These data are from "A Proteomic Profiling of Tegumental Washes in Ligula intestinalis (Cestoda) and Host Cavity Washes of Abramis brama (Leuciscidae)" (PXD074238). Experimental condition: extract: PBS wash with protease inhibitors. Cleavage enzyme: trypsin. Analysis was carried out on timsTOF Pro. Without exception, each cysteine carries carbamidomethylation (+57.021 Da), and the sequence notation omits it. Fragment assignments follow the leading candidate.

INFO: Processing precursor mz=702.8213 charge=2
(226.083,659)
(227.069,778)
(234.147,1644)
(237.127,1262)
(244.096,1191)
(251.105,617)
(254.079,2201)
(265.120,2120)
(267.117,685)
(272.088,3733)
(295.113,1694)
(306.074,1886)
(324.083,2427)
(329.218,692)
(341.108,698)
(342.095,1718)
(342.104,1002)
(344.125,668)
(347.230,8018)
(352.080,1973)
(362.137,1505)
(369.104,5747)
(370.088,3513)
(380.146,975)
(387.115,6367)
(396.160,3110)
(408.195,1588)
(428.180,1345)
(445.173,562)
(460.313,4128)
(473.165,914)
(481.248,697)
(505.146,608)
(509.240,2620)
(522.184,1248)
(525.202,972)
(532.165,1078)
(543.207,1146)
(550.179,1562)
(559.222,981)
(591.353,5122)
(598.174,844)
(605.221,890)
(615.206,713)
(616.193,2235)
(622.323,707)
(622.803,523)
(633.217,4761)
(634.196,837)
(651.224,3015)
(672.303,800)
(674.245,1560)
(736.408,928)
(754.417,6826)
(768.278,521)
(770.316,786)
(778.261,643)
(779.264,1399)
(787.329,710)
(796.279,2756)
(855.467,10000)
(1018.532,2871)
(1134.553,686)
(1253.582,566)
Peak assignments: y2 = 234.147; y3 = 347.230; y4 = 460.313; y5 = 591.353; y6 = 754.417; y7 = 855.467; y8 = 1018.532; b2 = 272.088; b3 = 387.115; b4 = 550.179; b5 = 651.224; y3-H2O = 329.218; y6-H2O = 736.408; y10-NH3²⁺ = 622.803; b2-H2O = 254.079; b3-H2O = 369.104; b3-NH3 = 370.088; b4-H2O = 532.165; b5-H2O = 633.217; b5-NH3 = 634.196; b6-H2O = 796.279; a2 = 244.096; a4 = 522.184; int. YT = 265.120; int. YM-CO = 267.117; int. YM = 295.113; int. DYT-H2O = 362.137; int. DYT = 380.146; int. TYM = 396.160; int. YMI = 408.195; int. YTY = 428.180; int. TYMI = 509.240; int. DYTY = 543.207; int. YTYM = 559.222
Hits: {"(fo)-DQDYTYMILSK": 0.85}
Molecular formula: C62H93N13O22S
Precursor error: +0.1 ppm
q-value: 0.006